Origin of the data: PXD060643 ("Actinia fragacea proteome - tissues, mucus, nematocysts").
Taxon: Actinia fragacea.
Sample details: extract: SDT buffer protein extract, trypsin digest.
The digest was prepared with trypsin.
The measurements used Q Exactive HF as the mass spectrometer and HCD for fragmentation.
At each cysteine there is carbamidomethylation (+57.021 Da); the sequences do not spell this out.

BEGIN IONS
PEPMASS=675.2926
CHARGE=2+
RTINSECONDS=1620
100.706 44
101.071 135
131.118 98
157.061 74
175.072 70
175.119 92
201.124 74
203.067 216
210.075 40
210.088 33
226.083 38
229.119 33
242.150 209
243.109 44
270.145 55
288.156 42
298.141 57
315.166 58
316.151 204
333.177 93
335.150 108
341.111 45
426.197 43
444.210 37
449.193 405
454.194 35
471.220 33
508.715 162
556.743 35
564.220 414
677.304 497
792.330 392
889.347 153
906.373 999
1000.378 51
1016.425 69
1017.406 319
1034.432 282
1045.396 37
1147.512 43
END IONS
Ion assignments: imm Q (101.071) | a2 (175.072) | y1 (175.119) | internal-DL-CO (201.124) | b2 (203.067) | internal-DL (229.119) | internal-LQ (242.150) | internal-QN (243.109) | a3 (288.156) | b3-H2O (298.141) | b3 (316.151) | y2 (335.150) | b4-H2O (426.197) | b4 (444.210) | y3 (449.193) | internal-DLQN (471.220) | y8-H2O++ (508.715) | y4 (564.220) | y5 (677.304) | y6 (792.330) | y7-NH3 (889.347) | y7 (906.373) | y8-H2O (1016.425) | y8-NH3 (1017.406) | y8 (1034.432) | y9 (1147.512)
Peptide call: SDLQNDLDNCR, probability 99%
Elemental formula: C51H84N18O23S
Calculated monoisotopic mass: 1348.5677 Da
Explained intensity: 87%
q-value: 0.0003
Source protein: Major antigen-like (LOC116302485, A0A6P8ILG1)
Position in protein: 2490-2500
Measured neutral mass: 1348.571 Da
Cleavage: one end was not made by the enzyme
Order taken from the database: S1-D2